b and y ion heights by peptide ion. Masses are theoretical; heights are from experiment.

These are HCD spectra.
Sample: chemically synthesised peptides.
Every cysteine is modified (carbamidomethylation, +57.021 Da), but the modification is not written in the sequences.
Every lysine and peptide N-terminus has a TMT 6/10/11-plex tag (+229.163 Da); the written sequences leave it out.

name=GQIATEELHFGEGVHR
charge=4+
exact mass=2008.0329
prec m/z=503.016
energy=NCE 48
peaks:
  (175.119 | 22) "y1"
  (287.192 | 36) "b1"
  (312.178 | 6) "y2"
  (411.246 | 1) "y3"
  (415.250 | 100) "b2"
  (468.268 | 11) "y4"
  (469.733 | 2) "y8++"
  (528.334 | 21) "b3"
  (597.310 | 2) "y5"
  (654.332 | 17) "y6"
  (741.360 | 1) "y13++"
  (801.400 | 17) "y7"
  (938.459 | 6) "y8"

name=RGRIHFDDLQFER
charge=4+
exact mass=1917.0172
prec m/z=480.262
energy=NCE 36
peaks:
  (175.119 | 17) "y1"
  (226.119 | 3) "y3++"
  (283.850 | 3) "b5+++"
  (300.201 | 1) "b3++"
  (304.162 | 12) "y2"
  (332.873 | 2) "b6+++"
  (371.216 | 34) "b7+++"
  (409.558 | 100) "b8+++"
  (425.272 | 7) "b5++"
  (447.253 | 3) "b9+++"
  (451.230 | 39) "y3"
  (489.939 | 4) "b10+++"
  (498.806 | 2) "b6++"
  (556.320 | 11) "b7++"
  (579.289 | 19) "y4"
  (613.833 | 51) "b8++"
  (670.375 | 12) "b9++"
  (692.373 | 5) "y5"
  (734.405 | 2) "b10++"
  (807.400 | 5) "y6"
  (922.427 | 1) "y7"

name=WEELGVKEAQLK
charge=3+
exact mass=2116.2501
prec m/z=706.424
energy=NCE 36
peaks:
  (376.276 | 100) "y1"
  (416.250 | 27) "b1"
  (489.360 | 35) "y2"
  (545.292 | 21) "b2"
  (587.882 | 18) "y6++"
  (617.418 | 15) "y3"
  (650.887 | 27) "b7++"
  (665.927 | 33) "y8++"
  (688.456 | 34) "y4"
  (715.408 | 53) "b8++"
  (722.469 | 53) "y9++"
  (750.927 | 25) "b9++"
  (786.990 | 23) "y10++"
  (787.419 | 12) "b4"
  (814.956 | 41) "b10++"
  (817.498 | 25) "y5"
  (844.440 | 23) "b5"
  (851.511 | 41) "y11++"
  (943.509 | 21) "b6"

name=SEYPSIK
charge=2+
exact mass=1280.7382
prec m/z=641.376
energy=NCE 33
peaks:
  (317.202 | 20) "b1"
  (337.226 | 3) "y4++"
  (376.276 | 45) "y1"
  (418.758 | 1) "y5++"
  (446.245 | 71) "b2"
  (489.360 | 10) "y2"
  (576.392 | 9) "y3"
  (609.308 | 68) "b3"
  (673.445 | 100) "y4"
  (706.361 | 3) "b4"
  (793.393 | 9) "b5"
  (836.508 | 25) "y5"
  (906.477 | 9) "b6"
  (965.551 | 7) "y6"

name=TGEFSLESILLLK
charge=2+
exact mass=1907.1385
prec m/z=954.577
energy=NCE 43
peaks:
  (331.218 | 28) "b1"
  (376.276 | 100) "y1"
  (388.239 | 26) "b2"
  (489.360 | 69) "y2"
  (517.282 | 81) "b3"
  (602.444 | 32) "y3"
  (664.350 | 31) "b4"
  (715.528 | 29) "y4"
  (751.382 | 77) "b5"
  (864.466 | 35) "b6"
  (915.644 | 22) "y6"
  (993.509 | 58) "b7"
  (1080.541 | 65) "b8"
  (1193.625 | 33) "b9"
  (1306.709 | 27) "b10"
  (1419.793 | 12) "b11"

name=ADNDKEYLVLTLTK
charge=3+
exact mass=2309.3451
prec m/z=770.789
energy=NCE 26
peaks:
  (376.276 | 19) "y1"
  (416.234 | 12) "b2"
  (477.323 | 44) "y2"
  (566.306 | 12) "b6++"
  (590.407 | 25) "y3"
  (645.304 | 25) "b4"
  (647.838 | 25) "b7++"
  (691.455 | 44) "y4"
  (704.380 | 56) "b8++"
  (753.914 | 100) "b9++"
  (804.539 | 38) "y5"
  (810.456 | 81) "b10++"
  (833.531 | 44) "y10++"
  (860.980 | 44) "b11++"
  (903.608 | 19) "y6"
  (917.522 | 19) "b12++"
  (948.066 | 19) "y12++"
  (968.046 | 19) "b13++"

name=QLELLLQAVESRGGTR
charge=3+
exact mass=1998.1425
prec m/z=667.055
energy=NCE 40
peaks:
  (175.119 | 34) "y1"
  (273.659 | 2) "y5++"
  (276.167 | 2) "y2"
  (317.175 | 35) "y6++"
  (333.188 | 3) "y3"
  (358.229 | 32) "b1"
  (381.696 | 2) "y7++"
  (390.210 | 18) "y4"
  (431.230 | 3) "y8++"
  (466.749 | 6) "y9++"
  (471.313 | 21) "b2"
  (530.778 | 6) "y10++"
  (546.311 | 1) "y5"
  (587.320 | 8) "y11++"
  (600.355 | 76) "b3"
  (633.343 | 9) "y6"
  (643.862 | 9) "y12++"
  (700.404 | 17) "y13++"
  (713.440 | 100) "b4"
  (762.385 | 4) "y7"
  (764.926 | 11) "y14++"
  (805.477 | 2) "b12++"
  (821.468 | 24) "y15++"
  (826.524 | 76) "b5"
  (861.454 | 5) "y8"
  (913.023 | 15) "b15++"
  (932.491 | 9) "y9"
  (939.608 | 24) "b6"
  (1060.549 | 8) "y10"
  (1067.666 | 7) "b7"
  (1138.703 | 4) "b8"
  (1173.633 | 6) "y11"
  (1286.718 | 3) "y12"
  (1366.814 | 1) "b10"
  (1399.802 | 1) "y13"
  (1641.928 | 1) "y15"

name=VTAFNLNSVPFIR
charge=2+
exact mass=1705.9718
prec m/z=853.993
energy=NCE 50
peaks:
  (175.119 | 100) "y1"
  (288.203 | 14) "y2"
  (329.239 | 99) "b1"
  (430.286 | 75) "b2"
  (435.271 | 4) "y3"
  (501.323 | 87) "b3"
  (532.324 | 31) "y4"
  (631.393 | 5) "y5"
  (648.392 | 44) "b4"
  (718.425 | 6) "y6"
  (762.435 | 56) "b5"
  (832.468 | 2) "y7"
  (875.519 | 7) "b6"
  (945.552 | 2) "y8"
  (989.562 | 4) "b7"
  (1059.595 | 1) "y9"

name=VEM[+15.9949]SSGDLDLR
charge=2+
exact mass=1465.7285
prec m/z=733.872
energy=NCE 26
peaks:
  (175.119 | 8) "y1"
  (288.203 | 100) "y2"
  (329.239 | 6) "b1"
  (458.281 | 5) "b2"
  (516.314 | 16) "y4"
  (605.317 | 1) "b3"
  (688.362 | 6) "y6"
  (775.394 | 2) "y7"
  (862.427 | 2) "y8"
  (951.429 | 14) "b7"
  (1009.462 | 2) "y9"
  (1064.513 | 2) "b8"
  (1138.505 | 3) "y10"
  (1179.540 | 47) "b9"
  (1292.624 | 3) "b10"

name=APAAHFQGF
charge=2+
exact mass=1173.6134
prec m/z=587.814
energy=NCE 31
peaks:
  (166.086 | 5) "y1"
  (223.108 | 1) "y2"
  (301.207 | 10) "b1"
  (339.200 | 100) "b5++"
  (351.166 | 6) "y3"
  (412.734 | 37) "b6++"
  (469.297 | 9) "b3"
  (476.764 | 52) "b7++"
  (498.235 | 4) "y4"
  (505.274 | 24) "b8++"
  (540.334 | 84) "b4"
  (635.294 | 5) "y5"
  (677.393 | 49) "b5"
  (824.462 | 16) "b6"
  (874.421 | 5) "y8"

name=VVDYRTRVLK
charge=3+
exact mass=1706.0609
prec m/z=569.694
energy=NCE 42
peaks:
  (329.239 | 30) "b1"
  (372.768 | 3) "y4++"
  (376.276 | 47) "y1"
  (423.292 | 4) "y5++"
  (428.307 | 14) "b2"
  (431.753 | 3) "b5++"
  (489.360 | 21) "y2"
  (501.343 | 2) "y6++"
  (543.334 | 100) "b3"
  (560.327 | 4) "b7++"
  (582.874 | 40) "y7++"
  (588.428 | 15) "y3"
  (666.404 | 2) "b9++"
  (689.922 | 2) "y9++"
  (706.397 | 4) "b4"

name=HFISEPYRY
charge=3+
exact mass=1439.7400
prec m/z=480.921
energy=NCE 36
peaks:
  (182.081 | 8) "y1"
  (184.118 | 4) "b1++"
  (257.652 | 4) "b2++"
  (299.653 | 5) "y4++"
  (338.182 | 6) "y2"
  (357.710 | 2) "b4++"
  (367.229 | 100) "b1"
  (501.246 | 8) "y3"
  (514.298 | 50) "b2"
  (598.298 | 49) "y4"
  (627.382 | 6) "b3"
  (714.414 | 5) "b4"
  (727.341 | 7) "y5"
  (814.373 | 39) "y6"
  (927.457 | 3) "y7"

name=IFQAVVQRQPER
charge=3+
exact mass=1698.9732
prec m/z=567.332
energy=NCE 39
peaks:
  (175.119 | 100) "y1"
  (304.162 | 2) "y2"
  (343.254 | 50) "b1"
  (401.214 | 38) "y3"
  (407.220 | 2) "y6++"
  (456.754 | 3) "y7++"
  (490.323 | 52) "b2"
  (506.288 | 4) "y8++"
  (529.273 | 19) "y4"
  (541.807 | 7) "y9++"
  (586.361 | 13) "b8++"
  (605.836 | 8) "y10++"
  (618.381 | 93) "b3"
  (650.390 | 6) "b9++"
  (679.370 | 32) "y11++"
  (685.374 | 2) "y5"
  (689.418 | 99) "b4"
  (763.438 | 15) "b11++"
  (788.487 | 38) "b5"
  (813.433 | 4) "y6"
  (887.555 | 11) "b6"
  (912.501 | 4) "y7"
  (1011.569 | 3) "y8"
  (1015.614 | 5) "b7"
  (1082.607 | 4) "y9"
  (1210.665 | 2) "y10"